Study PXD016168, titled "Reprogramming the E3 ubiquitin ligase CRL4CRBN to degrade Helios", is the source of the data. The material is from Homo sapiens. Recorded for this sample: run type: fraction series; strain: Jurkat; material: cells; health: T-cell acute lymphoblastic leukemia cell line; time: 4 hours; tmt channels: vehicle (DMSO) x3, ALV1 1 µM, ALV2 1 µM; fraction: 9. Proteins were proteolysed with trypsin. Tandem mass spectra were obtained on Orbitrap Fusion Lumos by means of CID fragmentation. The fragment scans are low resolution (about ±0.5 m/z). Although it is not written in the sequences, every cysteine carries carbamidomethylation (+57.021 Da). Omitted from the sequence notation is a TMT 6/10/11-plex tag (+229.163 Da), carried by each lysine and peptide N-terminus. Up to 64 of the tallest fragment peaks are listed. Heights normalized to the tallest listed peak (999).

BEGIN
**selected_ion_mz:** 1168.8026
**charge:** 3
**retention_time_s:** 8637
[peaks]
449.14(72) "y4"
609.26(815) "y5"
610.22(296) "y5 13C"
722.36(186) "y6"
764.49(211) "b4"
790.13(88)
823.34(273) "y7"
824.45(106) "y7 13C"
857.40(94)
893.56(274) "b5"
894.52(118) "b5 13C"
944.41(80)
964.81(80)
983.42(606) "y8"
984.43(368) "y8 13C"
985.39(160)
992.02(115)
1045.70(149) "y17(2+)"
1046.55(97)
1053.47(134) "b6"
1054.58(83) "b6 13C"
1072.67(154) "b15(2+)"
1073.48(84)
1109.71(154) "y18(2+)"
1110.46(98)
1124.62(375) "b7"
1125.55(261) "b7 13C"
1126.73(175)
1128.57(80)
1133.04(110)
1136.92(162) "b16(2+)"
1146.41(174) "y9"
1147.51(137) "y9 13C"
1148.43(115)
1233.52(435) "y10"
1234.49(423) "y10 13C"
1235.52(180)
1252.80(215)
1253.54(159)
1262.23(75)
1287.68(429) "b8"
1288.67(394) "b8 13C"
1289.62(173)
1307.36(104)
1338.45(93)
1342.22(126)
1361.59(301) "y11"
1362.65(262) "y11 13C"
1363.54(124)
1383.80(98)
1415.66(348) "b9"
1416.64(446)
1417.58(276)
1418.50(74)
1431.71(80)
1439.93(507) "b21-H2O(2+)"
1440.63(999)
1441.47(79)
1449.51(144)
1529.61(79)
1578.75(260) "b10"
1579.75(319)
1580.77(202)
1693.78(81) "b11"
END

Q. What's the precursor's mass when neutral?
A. 3503.386 Da, from (m/z − 1.00728) × 3.

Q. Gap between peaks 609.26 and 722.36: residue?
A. Gap 113.10: leucine or isoleucine (L/I), residue mass 113.08.

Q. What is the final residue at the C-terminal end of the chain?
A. R, that is, arginine.

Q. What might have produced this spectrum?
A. NCFLECAYQYDDDGYQSYCTICCGGR
Estimated confidence: 0.99

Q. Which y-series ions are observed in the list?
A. y4, y5, y6, y7, y8, y9, y10, y11, y17 and y18.